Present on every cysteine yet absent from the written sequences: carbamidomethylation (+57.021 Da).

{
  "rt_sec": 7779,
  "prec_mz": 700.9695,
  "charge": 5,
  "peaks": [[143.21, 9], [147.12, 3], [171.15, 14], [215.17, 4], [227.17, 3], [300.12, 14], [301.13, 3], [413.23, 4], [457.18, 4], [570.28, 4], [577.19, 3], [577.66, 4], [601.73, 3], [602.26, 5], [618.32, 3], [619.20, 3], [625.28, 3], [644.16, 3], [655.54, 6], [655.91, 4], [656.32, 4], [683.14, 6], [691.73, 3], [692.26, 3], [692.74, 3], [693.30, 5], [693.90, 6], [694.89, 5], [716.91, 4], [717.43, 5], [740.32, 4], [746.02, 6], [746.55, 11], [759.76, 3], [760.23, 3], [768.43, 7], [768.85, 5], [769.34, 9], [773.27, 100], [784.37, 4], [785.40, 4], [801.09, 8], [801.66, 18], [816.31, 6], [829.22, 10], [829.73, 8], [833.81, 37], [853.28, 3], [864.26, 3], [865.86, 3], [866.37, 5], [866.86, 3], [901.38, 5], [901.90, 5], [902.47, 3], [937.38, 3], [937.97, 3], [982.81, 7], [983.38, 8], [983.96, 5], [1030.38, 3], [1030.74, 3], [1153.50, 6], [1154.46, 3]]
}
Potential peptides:
  AVELPEKQEQLSAIYAVLDHLPEANHTSLER (highly likely, 90%)
Modified residues: none
Mass error: +4.7 ppm
Share of listed intensity explained: 17%
Protein's organism: Mus musculus
What each peak is: y10 at 1153.50, y20^3 at 746.55, b2 at 171.15, b3 at 300.12, b4 at 413.23, b14^2 at 769.34, a2 at 143.21, y17^2 or b18-H2O^2 at 983.38, y10 isotope at 1154.46

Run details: The sample originates from Mus musculus. The digest was prepared with trypsin. Peptides were fragmented with HCD and the spectra were recorded on Orbitrap Fusion Lumos. Fragment m/z values are accurate only to about 0.5.